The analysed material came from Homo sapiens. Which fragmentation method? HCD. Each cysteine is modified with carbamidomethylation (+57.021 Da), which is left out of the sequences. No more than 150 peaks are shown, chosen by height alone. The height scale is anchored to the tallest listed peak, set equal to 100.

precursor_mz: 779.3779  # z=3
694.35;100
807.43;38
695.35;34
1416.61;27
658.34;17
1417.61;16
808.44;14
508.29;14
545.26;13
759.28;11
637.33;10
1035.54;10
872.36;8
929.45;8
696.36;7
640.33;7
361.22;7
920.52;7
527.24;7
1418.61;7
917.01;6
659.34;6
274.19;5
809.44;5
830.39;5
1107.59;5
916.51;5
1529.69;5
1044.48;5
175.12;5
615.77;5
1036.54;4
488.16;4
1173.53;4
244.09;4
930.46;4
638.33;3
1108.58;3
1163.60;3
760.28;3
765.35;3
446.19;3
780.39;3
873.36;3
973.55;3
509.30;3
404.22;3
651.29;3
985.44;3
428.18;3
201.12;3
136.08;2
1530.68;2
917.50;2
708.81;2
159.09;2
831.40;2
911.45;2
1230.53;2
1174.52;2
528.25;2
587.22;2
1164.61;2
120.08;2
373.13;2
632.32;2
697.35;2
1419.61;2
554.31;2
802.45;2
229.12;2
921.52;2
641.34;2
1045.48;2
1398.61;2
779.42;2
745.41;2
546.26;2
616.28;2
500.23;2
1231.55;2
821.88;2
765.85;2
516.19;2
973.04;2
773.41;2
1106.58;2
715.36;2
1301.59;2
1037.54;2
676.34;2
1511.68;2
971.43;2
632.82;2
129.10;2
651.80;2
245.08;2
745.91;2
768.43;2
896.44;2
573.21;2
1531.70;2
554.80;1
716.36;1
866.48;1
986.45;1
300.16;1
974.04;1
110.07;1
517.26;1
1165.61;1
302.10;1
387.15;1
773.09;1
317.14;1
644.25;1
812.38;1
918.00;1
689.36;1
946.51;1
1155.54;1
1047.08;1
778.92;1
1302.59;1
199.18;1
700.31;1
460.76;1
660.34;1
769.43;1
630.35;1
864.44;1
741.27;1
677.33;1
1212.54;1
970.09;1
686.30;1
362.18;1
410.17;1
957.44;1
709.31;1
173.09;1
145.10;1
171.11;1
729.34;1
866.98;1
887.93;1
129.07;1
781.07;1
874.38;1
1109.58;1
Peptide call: TAGSEVIGDVDEGADLLGEFSVR (confidence 99%)
PTMs: none | Calculated monoisotopic mass: 2335.1179 Da | Error: -2.6 ppm | Matched intensity: 74% | Bonds covered: 20 of 22 | Organism: Homo sapiens | Neutral mass: 2335.112 Da
Matched peaks:
| m/z | ion |
|---|---|
| 120.08 | imm(F) |
| 129.07 | internal AG |
| 145.10 | a2+ |
| 171.11 | internal IG |
| 173.09 | b2+ |
| 175.12 | y1+ |
| 201.12 | internal EV-CO |
| 229.12 | internal EV |
| 244.09 | internal GAD |
| 245.08 | internal DE |
| 274.19 | y2+ |
| 300.16 | internal ADL |
| 302.10 | internal DEG |
| 317.14 | b4+ |
| 361.22 | y3+ |
| 373.13 | internal DEGA |
| 387.15 | internal GDVD |
| 404.22 | y7++ |
| 428.18 | b5-H2O+ |
| 446.19 | b5+ |
| 460.76 | y8++ |
| 508.29 | y4+ |
| 517.26 | a6+ |
| 527.24 | b6-H2O+ |
| 528.25 | b6-H2O+ iso1 |
| 545.26 | b6+ |
| 546.26 | b6+ iso1 |
| 630.35 | a7+ |
| 637.33 | y5+ |
| 638.33 | y5+ iso1 |
| 640.33 | b7-H2O+ |
| 658.34 | b7+ |
| 659.34 | b7+ iso1 |
| 660.34 | b7+ iso2 |
| 676.34 | y6-H2O+ |
| 694.35 | y6+ |
| 695.35 | y6+ iso1 |
| 696.36 | y6+ iso2 |
| 697.35 | y6+ iso3 |
| 715.36 | b8+ |
| 716.36 | b8+ iso1 |
| 807.43 | y7+ |
| 808.44 | y7+ iso1 |
| 809.44 | y7+ iso2 |
| 812.38 | b9-H2O+ |
| 830.39 | b9+ |
| 831.40 | b9+ iso1 |
| 887.93 | y17-NH3++ |
| 896.44 | y17++ |
| 911.45 | b10-H2O+ |
| 920.52 | y8+ |
| 921.52 | y8+ iso1 |
| 929.45 | b10+ |
| 930.46 | b10+ iso1 |
| 1035.54 | y9+ |
| 1036.54 | y9+ iso1 |
| 1044.48 | b11+ |
| 1045.48 | b11+ iso1 |
| 1106.58 | y10+ |
| 1163.60 | y11+ |
| 1164.61 | y11+ iso1 |
| 1165.61 | y11+ iso2 |
| 1173.53 | b12+ |
| 1212.54 | b13-H2O+ |
| 1301.59 | b14+ |
| 1302.59 | b14+ iso1 |
| 1416.61 | b15+ |
| 1417.61 | b15+ iso1 |
| 1418.61 | b15+ iso2 |
| 1419.61 | b15+ iso3 |
| 1511.68 | b16-H2O+ |
| 1529.69 | b16+ |
| 1530.68 | b16+ iso1 |